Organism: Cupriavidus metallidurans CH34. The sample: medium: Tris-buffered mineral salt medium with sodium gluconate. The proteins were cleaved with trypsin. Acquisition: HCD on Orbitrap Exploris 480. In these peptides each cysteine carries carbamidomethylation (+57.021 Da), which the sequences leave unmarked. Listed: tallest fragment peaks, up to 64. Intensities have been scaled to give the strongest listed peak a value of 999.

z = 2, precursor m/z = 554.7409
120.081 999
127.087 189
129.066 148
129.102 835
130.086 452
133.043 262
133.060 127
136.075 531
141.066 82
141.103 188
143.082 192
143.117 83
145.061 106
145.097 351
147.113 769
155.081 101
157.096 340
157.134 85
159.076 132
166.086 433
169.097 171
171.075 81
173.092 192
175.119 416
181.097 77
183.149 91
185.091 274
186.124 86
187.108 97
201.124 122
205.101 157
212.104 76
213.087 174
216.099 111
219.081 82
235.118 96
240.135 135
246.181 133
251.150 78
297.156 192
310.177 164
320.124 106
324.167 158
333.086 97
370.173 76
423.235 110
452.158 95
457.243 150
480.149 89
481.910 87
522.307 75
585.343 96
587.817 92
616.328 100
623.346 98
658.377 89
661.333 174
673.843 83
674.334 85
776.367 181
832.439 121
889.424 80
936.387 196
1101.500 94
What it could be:
1. ATCDGFFYK | 99%
Modified residues: only the fixed ones
Share of listed intensity explained: 47%
Species: Cupriavidus metallidurans
Measured neutral mass: 1107.467 Da
Termini: one end was not made by the enzyme
Order taken from the database: A1-T2, G5-F6
Fragment annotation:
m/z 147.113: y1 +K
m/z 310.177: y2 +Y
m/z 457.243: y3 +F
m/z 661.333: y5 +GF
m/z 776.367: y6 +D
m/z 936.387: y7 +C
m/z 173.092: b2 +AT
m/z 129.102: y1-H2O
m/z 130.086: y1-NH3
m/z 155.081: b2-H2O
m/z 145.097: a2
m/z 320.124: internal DGF
m/z 333.086: internal CDG
m/z 120.081: imm F
m/z 133.043: imm C(cam)
m/z 136.075: imm Y